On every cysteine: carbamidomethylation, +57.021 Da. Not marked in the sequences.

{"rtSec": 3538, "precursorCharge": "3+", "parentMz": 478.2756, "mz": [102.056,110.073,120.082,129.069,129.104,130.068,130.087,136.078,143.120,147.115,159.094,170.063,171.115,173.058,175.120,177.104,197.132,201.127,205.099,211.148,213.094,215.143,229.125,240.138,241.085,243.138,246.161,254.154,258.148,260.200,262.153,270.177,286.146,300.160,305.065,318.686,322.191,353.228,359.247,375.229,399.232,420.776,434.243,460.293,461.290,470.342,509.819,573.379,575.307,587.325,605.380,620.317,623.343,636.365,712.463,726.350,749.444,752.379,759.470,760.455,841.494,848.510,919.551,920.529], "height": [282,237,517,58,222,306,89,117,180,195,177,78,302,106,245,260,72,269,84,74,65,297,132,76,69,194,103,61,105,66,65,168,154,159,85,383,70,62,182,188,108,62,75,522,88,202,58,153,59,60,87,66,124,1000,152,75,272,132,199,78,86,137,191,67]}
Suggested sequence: DGLEVAVLPHNIR 0.99
Mods: none
Chemical formula: C63H105N19O19
Calculated mass: 1431.7834 Da
Precursor error: +15.0 ppm
Cleavages seen: 8 of 12
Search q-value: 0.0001
Protein match: Protein RRP5 homolog (PDCD11, Q14690)
Residues the ladder does not order: D1-G2, P9-I12
Explained peaks:
ion	m/z
y1	175.120
y5	636.365
y5²⁺	318.686
y6	749.444
y6²⁺	375.229
y7	848.510
y8	919.551
y9²⁺	509.819
b2	173.058
b3	286.146
a3	258.148
int(GLE)	300.160
int(GLEV)	399.232
imm(E)	102.056
imm(H)	110.073

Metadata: Source organism: Homo sapiens. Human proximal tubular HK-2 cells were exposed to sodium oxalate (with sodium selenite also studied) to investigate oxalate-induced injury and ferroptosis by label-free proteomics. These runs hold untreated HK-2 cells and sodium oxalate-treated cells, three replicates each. Sample details: strain: HK-2; material: cells; treatment: sodium oxalate. The peptides come from proteins digested with trypsin. The mass spectrometer used was Q Exactive, with HCD as the fragmentation method.